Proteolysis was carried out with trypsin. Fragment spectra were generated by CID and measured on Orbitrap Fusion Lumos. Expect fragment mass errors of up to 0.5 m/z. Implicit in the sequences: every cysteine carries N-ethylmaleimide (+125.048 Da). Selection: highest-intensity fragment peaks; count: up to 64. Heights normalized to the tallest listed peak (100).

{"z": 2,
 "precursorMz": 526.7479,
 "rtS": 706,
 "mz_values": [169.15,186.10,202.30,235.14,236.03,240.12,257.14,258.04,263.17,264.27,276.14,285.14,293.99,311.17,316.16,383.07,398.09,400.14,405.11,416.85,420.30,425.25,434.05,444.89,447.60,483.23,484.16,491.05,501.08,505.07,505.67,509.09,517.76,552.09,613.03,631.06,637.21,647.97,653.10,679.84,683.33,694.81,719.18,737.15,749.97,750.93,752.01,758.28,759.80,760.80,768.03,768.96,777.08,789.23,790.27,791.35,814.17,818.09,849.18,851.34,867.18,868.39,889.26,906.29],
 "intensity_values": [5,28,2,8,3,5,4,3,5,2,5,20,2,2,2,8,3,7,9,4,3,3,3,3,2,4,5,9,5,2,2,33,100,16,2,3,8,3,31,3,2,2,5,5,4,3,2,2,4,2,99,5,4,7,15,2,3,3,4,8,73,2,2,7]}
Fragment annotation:
276.14: y2
405.11: y3
552.09: y4
653.10: y5
768.03: y6
867.18: y7
491.05: y8^2
186.10: b2
285.14: b3
400.14: b4
501.08: b5
906.29: b8
383.07: b4-NH3
483.23: b5-H2O
484.16: b5-NH3
889.26: b8-NH3
257.14: a3
517.76: parent-H2O^2
768.96: y6+i
Candidate: ANVDTFEEK
Certainty: 0.99
Modified residues: none
Precursor error: -0.9 ppm
Matched intensity: 69%
Backbone bonds with an ion: 8 of 8
Measured neutral mass: 1051.481 Da